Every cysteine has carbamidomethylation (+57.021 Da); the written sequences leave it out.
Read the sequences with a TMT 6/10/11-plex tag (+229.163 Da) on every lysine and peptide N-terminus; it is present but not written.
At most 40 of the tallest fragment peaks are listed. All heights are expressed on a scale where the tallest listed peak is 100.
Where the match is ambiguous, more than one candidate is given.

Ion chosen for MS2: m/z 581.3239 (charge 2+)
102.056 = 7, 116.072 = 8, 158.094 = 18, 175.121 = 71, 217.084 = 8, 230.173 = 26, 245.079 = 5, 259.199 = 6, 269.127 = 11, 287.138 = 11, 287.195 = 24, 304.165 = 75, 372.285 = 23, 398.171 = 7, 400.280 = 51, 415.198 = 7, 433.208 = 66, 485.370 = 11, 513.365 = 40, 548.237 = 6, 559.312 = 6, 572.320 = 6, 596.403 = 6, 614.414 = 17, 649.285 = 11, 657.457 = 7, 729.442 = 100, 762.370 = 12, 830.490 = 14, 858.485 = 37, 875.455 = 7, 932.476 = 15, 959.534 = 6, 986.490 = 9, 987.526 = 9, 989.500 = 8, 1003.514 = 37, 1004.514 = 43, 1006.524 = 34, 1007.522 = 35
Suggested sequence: GLITDEER
Posterior probability: 99%
Modifications: only the fixed ones
Chemical formula: C46[13C]4H85N12[15N]O18
Intensity explained: 75%
Cleavages seen: 7 of 7
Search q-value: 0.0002
Protein match: DNA-directed RNA polymerase subunit beta' (rpoC, Q250N9)
Residues: 652-659
Order not shown by the fragments: none
Identified fragments: imm E (102.056) | y1-NH3 (158.094) | y1 (175.121) | internal-TD (217.084) | tag ion (230.173) | internal-DE (245.079) | a1 (259.199) | y2-NH3 (287.138) | b1 (287.195) | y2 (304.165) | a2 (372.285) | b2 (400.280) | y3-H2O (415.198) | y3 (433.208) | a3 (485.370) | b3 (513.365) | y4 (548.237) | p-H2O++ (572.320) | b4-H2O (596.403) | b4 (614.414) | y5 (649.285) | b5 (729.442) | y6 (762.370) | a6 (830.490) | b6 (858.485) | y7 (875.455) | a7 (959.534) | b7 (987.526)

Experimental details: The analysed material came from Desulfitobacterium hafniense DCB-2. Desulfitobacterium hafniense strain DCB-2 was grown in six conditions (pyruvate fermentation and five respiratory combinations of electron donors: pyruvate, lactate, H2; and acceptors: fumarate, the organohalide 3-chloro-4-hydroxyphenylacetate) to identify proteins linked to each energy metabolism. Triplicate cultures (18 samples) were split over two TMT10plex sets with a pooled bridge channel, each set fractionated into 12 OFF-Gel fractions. Conditions of this sample: strain: DCB-2; material: cells; extract: OFF-Gel peptide fraction; fraction: 01. Protein digestion was performed with trypsin. MS/MS on Orbitrap Fusion Lumos, fragmentation by HCD.